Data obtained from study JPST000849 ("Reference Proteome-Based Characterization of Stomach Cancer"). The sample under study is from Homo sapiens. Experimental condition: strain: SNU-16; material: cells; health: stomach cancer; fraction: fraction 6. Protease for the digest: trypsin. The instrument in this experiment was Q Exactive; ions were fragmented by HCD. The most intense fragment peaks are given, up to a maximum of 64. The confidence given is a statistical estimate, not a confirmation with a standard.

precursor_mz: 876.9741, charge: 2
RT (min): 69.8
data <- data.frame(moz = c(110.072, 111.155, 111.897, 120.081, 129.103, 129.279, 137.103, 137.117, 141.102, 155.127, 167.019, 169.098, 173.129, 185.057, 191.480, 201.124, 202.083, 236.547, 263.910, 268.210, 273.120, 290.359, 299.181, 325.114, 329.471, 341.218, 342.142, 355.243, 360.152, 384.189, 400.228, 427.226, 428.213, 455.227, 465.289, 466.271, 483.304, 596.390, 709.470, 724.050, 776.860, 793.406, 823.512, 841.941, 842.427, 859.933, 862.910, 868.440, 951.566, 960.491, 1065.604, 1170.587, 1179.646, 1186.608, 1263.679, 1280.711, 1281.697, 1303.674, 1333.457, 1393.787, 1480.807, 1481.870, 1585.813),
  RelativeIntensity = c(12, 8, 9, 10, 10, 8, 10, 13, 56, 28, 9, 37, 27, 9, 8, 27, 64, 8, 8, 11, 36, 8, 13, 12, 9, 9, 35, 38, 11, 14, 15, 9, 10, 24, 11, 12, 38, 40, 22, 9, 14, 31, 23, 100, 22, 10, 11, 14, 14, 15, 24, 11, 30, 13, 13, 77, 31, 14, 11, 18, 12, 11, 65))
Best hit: SNASLTNNQNLIQSLK(+8)
Match confidence: 0.99
Modified residues: a heavy SILAC label on K16; Chemical formula: C66[13C]6H125N21[15N]2O27; Theoretical neutral mass: 1751.9257 Da; Precursor mass error: +4.5 ppm; Share of listed intensity explained: 50%; Cleavages seen: 14 of 15; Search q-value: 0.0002; Protein: Nucleoprotein TPR (TPR, P12270); Position in protein: 1385-1400; Measured neutral mass: 1751.934 Da; Order not fixed by the main ion series: S1-N2
Matched peaks:
mz,ion
1280.711,y11+
202.083,b2+
596.390,y5+
355.243,y3+
483.304,y4+
273.120,b3+
342.142,b4-H2O+
1179.646,y10+
155.127,y1+
173.129,int SL-CO
201.124,int SL
455.227,b5-H2O+
1065.604,y9+
823.512,y7+
709.470,y6+
1393.787,y12+
951.566,y8+
137.117,y1-H2O+
1263.679,y11-NH3+
1480.807,y13+
466.271,y4-NH3+
360.152,b4+
465.289,y4-H2O+
268.210,y2+
185.057,b2-NH3+
341.218,int NLI